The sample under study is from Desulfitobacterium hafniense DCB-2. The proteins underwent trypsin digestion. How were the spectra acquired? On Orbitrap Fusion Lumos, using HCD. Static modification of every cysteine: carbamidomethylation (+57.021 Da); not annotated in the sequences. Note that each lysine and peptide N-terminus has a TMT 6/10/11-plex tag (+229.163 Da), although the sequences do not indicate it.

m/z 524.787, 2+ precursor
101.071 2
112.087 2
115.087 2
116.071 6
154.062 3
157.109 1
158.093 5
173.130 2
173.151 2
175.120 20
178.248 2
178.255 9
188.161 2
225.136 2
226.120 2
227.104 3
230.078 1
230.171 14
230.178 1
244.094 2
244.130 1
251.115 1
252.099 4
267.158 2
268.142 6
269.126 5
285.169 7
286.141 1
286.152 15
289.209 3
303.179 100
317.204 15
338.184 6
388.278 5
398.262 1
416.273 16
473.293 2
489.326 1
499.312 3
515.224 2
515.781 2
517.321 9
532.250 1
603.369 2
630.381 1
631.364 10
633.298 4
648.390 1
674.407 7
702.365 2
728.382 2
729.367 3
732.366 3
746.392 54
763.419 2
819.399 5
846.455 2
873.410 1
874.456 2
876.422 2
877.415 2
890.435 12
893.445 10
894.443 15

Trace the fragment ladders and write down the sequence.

The precursor at m/z 524.787, charge 2+, has a neutral mass of 1047.559 Da.

Here is the y series, read from the C-terminus and starting from water plus a proton (19.018):
y1 175.120: +156.102 = R
y2 303.179: +128.059 = Q
y4 532.250: +229.071 = possibly D + N
y5 633.298: +101.048 = T
y6 732.366: +99.068 = V
Beyond the last y ion, up to the whole peptide (MH+): 316.20 = S with the terminal +229.16

Reading from the N-terminal end, the b series starts at a proton (1.007):
b1 317.204: +316.197 = S with the terminal +229.16
b2 416.273: +99.069 = V
b3 517.321: +101.048 = T
b4 631.364: +114.043 = N
b5 746.392: +115.028 = D
b6 874.456: +128.064 = Q
MH+ - H2O - last b ion: 156.10 = R

The sequence assigned to this spectrum is SVTNDQR, and its computed mass is 1047.551 Da.

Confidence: confident
Interpreted peaks: immonium Q at 101.071 | immonium R-17 at 112.087 | y1-18 at 157.109 | y1-17 at 158.093 | y1 at 175.120 | internal ND at 230.078 | whole tag at 230.171 | internal DQ at 244.094 | y2-18 at 285.169 | y2-17 at 286.152 | a1 at 289.209 | y2 at 303.179 | b1 at 317.204 | a2 at 388.278 | b2-18 at 398.262 | b2 at 416.273 | a3 at 489.326 | b3-18 at 499.312 | y4-17 at 515.224 | parent-18^2 at 515.781 | b3 at 517.321 | y4 at 532.250 | a4 at 603.369 | b4 at 631.364 | y5 at 633.298 | b5-18 at 728.382 | b5-17 at 729.367 | y6 at 732.366 | b5 at 746.392 | a6 at 846.455 | b6 at 874.456